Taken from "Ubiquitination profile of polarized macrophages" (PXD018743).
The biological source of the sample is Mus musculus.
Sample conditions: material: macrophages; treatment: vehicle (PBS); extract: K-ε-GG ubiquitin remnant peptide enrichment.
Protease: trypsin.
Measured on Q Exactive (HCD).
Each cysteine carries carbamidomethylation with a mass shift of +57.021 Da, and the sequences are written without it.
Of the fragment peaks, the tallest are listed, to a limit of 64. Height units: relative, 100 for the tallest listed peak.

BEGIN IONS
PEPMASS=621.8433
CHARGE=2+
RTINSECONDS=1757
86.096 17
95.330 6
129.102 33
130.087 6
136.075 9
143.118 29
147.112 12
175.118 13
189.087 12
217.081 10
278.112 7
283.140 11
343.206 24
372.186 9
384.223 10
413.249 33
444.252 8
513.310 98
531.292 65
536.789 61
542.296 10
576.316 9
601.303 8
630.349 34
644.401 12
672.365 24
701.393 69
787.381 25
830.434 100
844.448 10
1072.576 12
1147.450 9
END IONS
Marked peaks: [(175.118, "y1 +R"), (343.206, "y3 +PA"), (444.252, "y4 +T"), (531.292, "y5 +S"), (630.349, "y6 +V"), (701.393, "y7 +A"), (830.434, "y8 +E"), (1072.576, "y9 +K(+114.04)"), (536.789, "y9²⁺"), (413.249, "b3 +GIK(+114.04)"), (542.296, "b4 +E"), (143.118, "a2"), (189.087, "int(ST)"), (372.186, "int(K(+114.04)E)"), (86.096, "L/I immonium")]
Possible peptides: {"GIK(+114.04)EAVSTPAR": "99%"}
Modifications: a diglycine remnant of ubiquitin on K3; Error: -0.6 ppm; Explained intensity: 62%; Backbone bonds with an ion: 8 of 10; Organism: Mus musculus; Residues the ladder does not order: G1-I2, P9-A10